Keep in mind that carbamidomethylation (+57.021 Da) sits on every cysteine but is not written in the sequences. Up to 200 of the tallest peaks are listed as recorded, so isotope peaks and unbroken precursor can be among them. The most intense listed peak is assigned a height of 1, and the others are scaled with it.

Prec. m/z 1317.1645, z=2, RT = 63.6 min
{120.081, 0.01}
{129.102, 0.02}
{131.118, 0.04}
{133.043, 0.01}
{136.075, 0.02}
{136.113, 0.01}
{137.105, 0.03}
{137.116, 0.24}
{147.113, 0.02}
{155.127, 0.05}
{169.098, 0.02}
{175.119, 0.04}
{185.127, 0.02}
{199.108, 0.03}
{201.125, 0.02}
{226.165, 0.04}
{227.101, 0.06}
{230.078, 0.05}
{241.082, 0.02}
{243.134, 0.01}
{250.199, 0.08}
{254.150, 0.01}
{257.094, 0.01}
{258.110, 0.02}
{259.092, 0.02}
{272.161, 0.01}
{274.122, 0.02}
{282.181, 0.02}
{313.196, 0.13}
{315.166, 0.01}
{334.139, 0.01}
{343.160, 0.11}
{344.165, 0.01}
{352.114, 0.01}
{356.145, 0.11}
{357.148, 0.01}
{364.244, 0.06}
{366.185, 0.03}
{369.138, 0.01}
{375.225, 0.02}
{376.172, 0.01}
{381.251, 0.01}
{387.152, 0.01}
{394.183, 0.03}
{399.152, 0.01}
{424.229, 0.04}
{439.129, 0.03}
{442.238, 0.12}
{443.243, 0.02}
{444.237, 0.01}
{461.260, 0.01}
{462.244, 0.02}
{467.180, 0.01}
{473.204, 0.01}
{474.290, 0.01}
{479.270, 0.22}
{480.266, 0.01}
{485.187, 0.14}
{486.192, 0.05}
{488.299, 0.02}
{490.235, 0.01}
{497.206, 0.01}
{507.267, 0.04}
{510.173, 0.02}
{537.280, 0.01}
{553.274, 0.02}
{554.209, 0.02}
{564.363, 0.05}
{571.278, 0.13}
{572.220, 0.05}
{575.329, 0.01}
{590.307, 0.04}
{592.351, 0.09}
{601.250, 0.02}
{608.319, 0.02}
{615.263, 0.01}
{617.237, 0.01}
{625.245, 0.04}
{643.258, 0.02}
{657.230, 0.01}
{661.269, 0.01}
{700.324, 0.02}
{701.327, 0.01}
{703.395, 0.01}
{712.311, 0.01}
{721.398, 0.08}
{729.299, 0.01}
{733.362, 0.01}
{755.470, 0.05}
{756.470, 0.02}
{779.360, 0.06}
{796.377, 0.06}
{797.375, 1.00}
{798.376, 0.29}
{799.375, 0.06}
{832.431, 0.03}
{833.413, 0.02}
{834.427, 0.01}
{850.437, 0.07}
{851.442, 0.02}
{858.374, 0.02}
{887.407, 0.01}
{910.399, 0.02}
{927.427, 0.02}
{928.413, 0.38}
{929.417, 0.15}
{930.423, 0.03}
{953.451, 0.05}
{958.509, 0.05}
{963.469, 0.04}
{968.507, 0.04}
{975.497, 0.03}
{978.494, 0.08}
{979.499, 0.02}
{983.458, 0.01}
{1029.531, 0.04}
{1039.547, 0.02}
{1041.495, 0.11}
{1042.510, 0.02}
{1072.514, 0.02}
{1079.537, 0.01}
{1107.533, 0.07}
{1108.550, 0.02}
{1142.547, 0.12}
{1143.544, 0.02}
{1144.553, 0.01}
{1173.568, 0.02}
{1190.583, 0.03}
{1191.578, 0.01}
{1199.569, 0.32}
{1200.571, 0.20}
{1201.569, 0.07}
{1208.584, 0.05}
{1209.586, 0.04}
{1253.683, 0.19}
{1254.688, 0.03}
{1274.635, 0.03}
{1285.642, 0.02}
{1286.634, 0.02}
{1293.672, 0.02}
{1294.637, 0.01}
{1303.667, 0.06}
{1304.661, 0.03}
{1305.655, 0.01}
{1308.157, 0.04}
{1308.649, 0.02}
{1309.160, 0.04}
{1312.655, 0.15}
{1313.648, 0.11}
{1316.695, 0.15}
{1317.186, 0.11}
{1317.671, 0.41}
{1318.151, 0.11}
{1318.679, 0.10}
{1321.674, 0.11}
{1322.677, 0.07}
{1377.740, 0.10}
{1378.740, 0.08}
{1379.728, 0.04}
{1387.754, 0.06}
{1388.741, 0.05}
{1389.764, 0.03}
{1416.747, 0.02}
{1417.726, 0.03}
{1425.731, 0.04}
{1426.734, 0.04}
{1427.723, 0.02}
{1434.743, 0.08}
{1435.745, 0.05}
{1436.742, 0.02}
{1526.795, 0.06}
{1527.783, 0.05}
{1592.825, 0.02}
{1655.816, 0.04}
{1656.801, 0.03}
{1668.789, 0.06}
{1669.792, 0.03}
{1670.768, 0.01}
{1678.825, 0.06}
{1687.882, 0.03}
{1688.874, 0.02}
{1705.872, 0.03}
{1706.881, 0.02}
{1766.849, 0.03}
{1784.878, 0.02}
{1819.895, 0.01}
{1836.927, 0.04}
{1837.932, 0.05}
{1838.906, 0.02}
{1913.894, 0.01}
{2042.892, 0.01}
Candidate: LK[+8.0142]NDIEEQETLLGTIMPEEESAK[+8.0142] [high, 99%]
Mods: a heavy SILAC label on K2 and a heavy SILAC label on K23
Formula: C99[13C]12H185N23[15N]4O43S
Calculated mass: 2632.3124 Da
Precursor error: +0.8 ppm
Explained intensity: 67%
Cleavages seen: 21 of 22
From protein: DNA repair protein RAD50 (RAD50, Q92878)
Organism: Homo sapiens
Observed mass: 2632.314 Da
Stretches of unproven order: L1-K2
Ions assigned: y1-H2O (137.116) | y1 (155.127) | PE-CO internal (199.108) | y2 (226.165) | PE internal (227.101) | ND internal (230.078) | EE-H2O internal (241.082) | IE internal (243.134) | b2 (250.199) | LGT-H2O internal (254.150) | EE internal (259.092) | LGT internal (272.161) | y3 (313.196) | NDI internal (343.160) | NDI internal isotope (344.165) | PEE internal (356.145) | PEE internal isotope (357.148) | b3 (364.244) | K[+8.0142]ND internal (366.185) | EEQ-H2O internal (369.138) | EEQ internal (387.152) | y4-H2O (424.229) | y4 (442.238) | y4 isotope (443.243) | b4-H2O (461.260) | b4-NH3 (462.244) | b4 (479.270) | PEEE internal (485.187) | PEEE internal isotope (486.192) | y5-H2O (553.274) | y5 (571.278) | PEEES internal (572.220) | b5-NH3 (575.329) | b5 (592.351) | PEEESA internal (643.258) | y6 (700.324) | y6 isotope (701.327) | b6-H2O (703.395) | b6 (721.398) | y7-H2O (779.360) | y7 (797.375) | y7 isotope (798.376) | y7 2nd isotope (799.375) | b7-H2O (832.431) | b7-NH3 (833.413) | b7 (850.437) | b7 isotope (851.442) | y8-H2O (910.399) | y8 (928.413) | y8 isotope (929.417) | y8 2nd isotope (930.423) | b17-H2O++ (958.509) | b8 (978.494) | b8 isotope (979.499) | y9 (1041.495) | a9 (1079.537) | b9 (1107.533) | y10 (1142.547) | y10 isotope (1143.544) | y10 2nd isotope (1144.553) | b10-H2O (1190.583) | b10-H2O isotope (1191.578) | y11 (1199.569) | y11 isotope (1200.571) | y11 2nd isotope (1201.569) | b10 (1208.584) | b10 isotope (1209.586) | a11 (1293.672) | y12-H2O (1294.637) | b11-H2O (1303.667) | b11-H2O isotope (1304.661) | b11-H2O 2nd isotope (1305.655) | prec-H2O++ (1308.157) | prec-H2O++ isotope (1308.649) | prec-H2O++ 2nd isotope (1309.160) | y12 (1312.655) | y12 isotope (1313.648) | b11 (1321.674) | b11 isotope (1322.677) | b12-H2O (1416.747) | b12-NH3 (1417.726) | y13 (1425.731) | y13 isotope (1426.734) | b12 (1434.743) | b12 isotope (1435.745) | b12 2nd isotope (1436.742) | y14 (1526.795) | b14 (1592.825) | y15 (1655.816) | b15-H2O (1687.882) | b15-H2O isotope (1688.874) | y16-NH3 (1766.849) | b16-NH3 (1819.895) | b16 (1836.927) | b16 isotope (1837.932)

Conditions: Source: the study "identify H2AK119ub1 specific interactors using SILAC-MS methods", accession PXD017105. The material is from Homo sapiens. Conditions of this sample: strain: HEK293T; material: nuclear extract pull-down; extract: mononucleosome pull-down, in-gel digest; bait: H2AK119ub1 mononucleosome and unmodified H2A mononucleosome mixed. Proteins were digested with trypsin. The mass spectrometer used was Q Exactive, with HCD as the fragmentation method.